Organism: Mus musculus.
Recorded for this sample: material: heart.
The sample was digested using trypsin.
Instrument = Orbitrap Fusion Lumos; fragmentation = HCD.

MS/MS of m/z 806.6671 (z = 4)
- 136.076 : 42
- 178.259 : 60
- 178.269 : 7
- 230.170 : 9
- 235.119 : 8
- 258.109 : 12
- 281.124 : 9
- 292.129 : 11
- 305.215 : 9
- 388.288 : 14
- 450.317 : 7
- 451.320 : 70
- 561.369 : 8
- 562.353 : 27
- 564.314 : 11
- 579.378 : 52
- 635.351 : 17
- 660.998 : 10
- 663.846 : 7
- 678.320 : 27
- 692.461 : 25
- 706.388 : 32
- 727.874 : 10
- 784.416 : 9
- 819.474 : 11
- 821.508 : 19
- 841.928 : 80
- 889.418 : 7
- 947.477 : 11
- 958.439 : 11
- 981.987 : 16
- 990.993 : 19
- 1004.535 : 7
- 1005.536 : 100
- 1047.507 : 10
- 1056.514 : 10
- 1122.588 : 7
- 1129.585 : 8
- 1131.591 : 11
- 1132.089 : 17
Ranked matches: {"[TMTpro]-AGMAAIADPHSQLDPNSMYQELQK[TMTpro]": 0.99}
Elemental formula: C127[13C]14H225N33[15N]4O44S2; Mass error: +2.9 ppm; Explained intensity: 78%; Cleavages seen: 16 of 23; From protein: Long-chain fatty acid transport protein 1 (Slc27a1, Q60714); Protein positions: 551-574; Protein's organism: Mus musculus; Observed mass: 3222.639 Da
Fragment matches:
Y immonium: 136.076
internal-PH: 235.119
internal-QE: 258.109
internal-YQ: 292.129
intact tag: 305.215
y1: 451.320
y2-H2O: 561.369
y2-NH3: 562.353
b3: 564.314
y2: 579.378
b4: 635.351
b11++: 663.846
internal-PHSQLD: 678.320
y3: 692.461
b5: 706.388
b12++: 727.874
b13++: 784.416
b6: 819.474
y4: 821.508
b14++: 841.928
b16++: 947.477
b17-H2O++: 981.987
b17++: 990.993
b8: 1005.536
b18-H2O++: 1047.507
b18++: 1056.514